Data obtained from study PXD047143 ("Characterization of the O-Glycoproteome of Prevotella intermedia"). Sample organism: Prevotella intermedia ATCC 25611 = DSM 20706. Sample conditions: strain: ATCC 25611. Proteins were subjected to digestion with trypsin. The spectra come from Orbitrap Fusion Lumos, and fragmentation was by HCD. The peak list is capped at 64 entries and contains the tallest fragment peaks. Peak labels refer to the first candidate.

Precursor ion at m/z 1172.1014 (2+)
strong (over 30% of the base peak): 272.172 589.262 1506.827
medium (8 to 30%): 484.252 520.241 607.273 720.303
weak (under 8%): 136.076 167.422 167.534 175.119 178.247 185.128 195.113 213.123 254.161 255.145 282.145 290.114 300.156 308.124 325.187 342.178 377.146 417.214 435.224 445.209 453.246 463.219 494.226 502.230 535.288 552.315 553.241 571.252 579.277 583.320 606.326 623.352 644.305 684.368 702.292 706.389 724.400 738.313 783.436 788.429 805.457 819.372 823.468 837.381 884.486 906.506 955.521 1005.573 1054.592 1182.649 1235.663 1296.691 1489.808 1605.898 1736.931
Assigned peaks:
136.076 immonium Y
175.119 y1
185.128 a2
195.113 b2-H2O
213.123 b2
254.161 y2-H2O
255.145 y2-NH3
272.172 y2
282.145 b3-H2O
290.114 int. SYG-H2O
300.156 b3
308.124 int. SYG
325.187 int. PLN
342.178 int. NQV
435.224 a4
445.209 b4-H2O
453.246 int. PLNQ
463.219 b4
484.252 y4
502.230 b5-H2O
520.241 b5
552.315 int. PLNQV
579.277 a6
583.320 y5
589.262 b6-H2O
607.273 b6
623.352 int. PLNQVA
684.368 y6
720.303 b7-H2O
738.313 b7
783.436 y7
819.372 b8-H2O
837.381 b8
884.486 y8
955.521 y9
1054.592 y10
1182.649 y11
1296.691 y12
1489.808 y14-NH3
1506.827 y14
1605.898 y15
1736.931 y16
Sequence: [+26.0157]-VSSYGSMVPLNQVATVTVPDPR
Reliability: highly likely
Alternative assignments: none close
Precursor error: -2.5 ppm; Bond coverage: 18 of 21; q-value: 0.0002; Protein: Ribosome-recycling factor (frr, A0A0H5B560); Species: Prevotella intermedia; Precursor neutral mass: 2342.188 Da